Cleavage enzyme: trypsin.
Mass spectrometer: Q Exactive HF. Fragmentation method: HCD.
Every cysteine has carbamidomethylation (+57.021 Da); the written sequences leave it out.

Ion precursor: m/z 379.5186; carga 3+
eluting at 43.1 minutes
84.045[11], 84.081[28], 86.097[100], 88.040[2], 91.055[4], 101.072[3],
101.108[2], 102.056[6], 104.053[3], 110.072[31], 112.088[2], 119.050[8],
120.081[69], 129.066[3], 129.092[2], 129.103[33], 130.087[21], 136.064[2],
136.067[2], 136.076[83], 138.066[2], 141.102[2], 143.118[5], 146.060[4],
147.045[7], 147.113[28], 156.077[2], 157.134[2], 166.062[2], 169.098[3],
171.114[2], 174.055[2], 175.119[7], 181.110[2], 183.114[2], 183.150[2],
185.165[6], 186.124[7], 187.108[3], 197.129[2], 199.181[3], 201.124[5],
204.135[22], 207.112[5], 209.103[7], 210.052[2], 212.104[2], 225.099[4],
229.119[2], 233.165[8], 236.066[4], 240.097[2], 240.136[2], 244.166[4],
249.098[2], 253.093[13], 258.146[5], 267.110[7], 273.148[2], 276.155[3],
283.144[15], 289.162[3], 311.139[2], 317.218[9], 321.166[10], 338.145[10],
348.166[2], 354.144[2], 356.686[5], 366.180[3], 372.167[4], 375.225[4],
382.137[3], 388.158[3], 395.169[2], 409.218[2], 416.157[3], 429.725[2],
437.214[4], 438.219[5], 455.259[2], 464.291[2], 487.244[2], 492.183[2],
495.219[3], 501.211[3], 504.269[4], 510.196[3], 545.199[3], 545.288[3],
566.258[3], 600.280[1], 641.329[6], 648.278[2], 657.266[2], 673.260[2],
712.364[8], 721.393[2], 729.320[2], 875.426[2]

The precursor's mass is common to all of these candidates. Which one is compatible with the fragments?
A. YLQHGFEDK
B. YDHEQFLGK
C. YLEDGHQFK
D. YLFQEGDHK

YDHEQFLGK, labeled B. b and y ion matches: 2 for A, 10 for B, 3 for C and 2 for D.

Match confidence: 0.99
Peak identities:
mz,ion
84.045,immonium E-H2O
84.081,immonium K-NH3
86.097,immonium L/I
88.040,immonium D
101.072,immonium Q
101.108,immonium K
102.056,immonium E
110.072,immonium H
120.081,immonium F
129.103,y1-H2O
130.087,y1-NH3
136.076,immonium Y
143.118,internal LG-CO
147.113,y1
171.114,internal LG
186.124,y2-H2O
187.108,y2-NH3
204.135,y2
225.099,internal DH-CO
249.098,internal HE-H2O
253.093,internal DH
267.110,internal HE
317.218,y3
382.137,internal DHE
388.158,a3
395.169,internal HEQ
416.157,b3
429.725,y7^2+
464.291,y4
487.244,y8^2+
510.196,internal DHEQ
545.199,b4
673.260,b5
721.393,y6
Another precursor seems to contribute: IFYAHEVEK, 3+, precursor 379.20. Ions: y2 276.155, y3 375.225, y4 504.269, y5 641.329, y6 712.364, y7 875.426